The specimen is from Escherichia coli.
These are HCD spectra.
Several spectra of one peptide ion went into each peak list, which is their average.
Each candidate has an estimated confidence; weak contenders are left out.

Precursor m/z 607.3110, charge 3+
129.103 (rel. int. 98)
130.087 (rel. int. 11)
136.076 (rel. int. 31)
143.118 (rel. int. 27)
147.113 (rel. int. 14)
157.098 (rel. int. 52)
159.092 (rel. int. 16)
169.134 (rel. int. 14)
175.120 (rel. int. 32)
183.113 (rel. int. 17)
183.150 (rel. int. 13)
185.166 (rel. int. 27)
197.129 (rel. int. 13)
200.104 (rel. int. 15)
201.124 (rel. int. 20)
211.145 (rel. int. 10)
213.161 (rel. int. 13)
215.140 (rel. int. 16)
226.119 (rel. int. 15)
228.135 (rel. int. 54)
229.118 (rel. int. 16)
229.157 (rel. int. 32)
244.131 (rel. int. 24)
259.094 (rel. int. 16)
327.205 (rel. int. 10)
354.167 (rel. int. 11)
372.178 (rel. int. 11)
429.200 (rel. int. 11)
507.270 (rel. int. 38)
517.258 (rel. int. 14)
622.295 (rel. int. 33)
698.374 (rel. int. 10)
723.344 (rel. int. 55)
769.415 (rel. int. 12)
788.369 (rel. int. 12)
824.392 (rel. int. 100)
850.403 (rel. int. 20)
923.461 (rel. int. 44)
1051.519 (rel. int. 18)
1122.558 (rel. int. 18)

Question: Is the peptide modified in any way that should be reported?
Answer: No, nothing to report.

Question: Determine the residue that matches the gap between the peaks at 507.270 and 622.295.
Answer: The separation is 115.025, consistent with aspartate (D) at residue mass 115.027.

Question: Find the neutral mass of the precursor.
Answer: 1818.911 Da. Working: subtract the proton mass 1.00728 from the m/z, then multiply by 3.

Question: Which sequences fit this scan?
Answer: GVAVEELAQVTTDNFAR
Confidence: 0.99

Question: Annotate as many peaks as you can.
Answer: 129.103 = a2 | 157.098 = b2 | 175.120 = y1 | 183.113 = internal VT-H2O | 200.104 = internal AQ | 201.124 = internal VT | 228.135 = b3 | 229.118 = internal VE | 259.094 = internal EE | 327.205 = b4 | 354.167 = internal EEL-H2O | 372.178 = internal EEL | 429.200 = internal AVEE | 507.270 = y4 | 517.258 = y9-H2O^2+ | 622.295 = y5 | 698.374 = b7 | 723.344 = y6 | 769.415 = b8 | 824.392 = y7 | 923.461 = y8 | 1051.519 = y9 | 1122.558 = y10

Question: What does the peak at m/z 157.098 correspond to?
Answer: m/z 157.098 is labelled b2, which refers to the first 2 residues (GV), charge 1+.

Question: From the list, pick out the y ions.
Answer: y1, y4, y5, y6, y7, y8, y9 and y10.

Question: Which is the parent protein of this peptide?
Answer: Uncharacterized metal-dependent hydrolase YcfH (ycfH, P0AFQ7), residues 236 to 252.

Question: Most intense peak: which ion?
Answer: For m/z 824.392, the assignment is y7: the last 7 residues (TTDNFAR), charge 1+.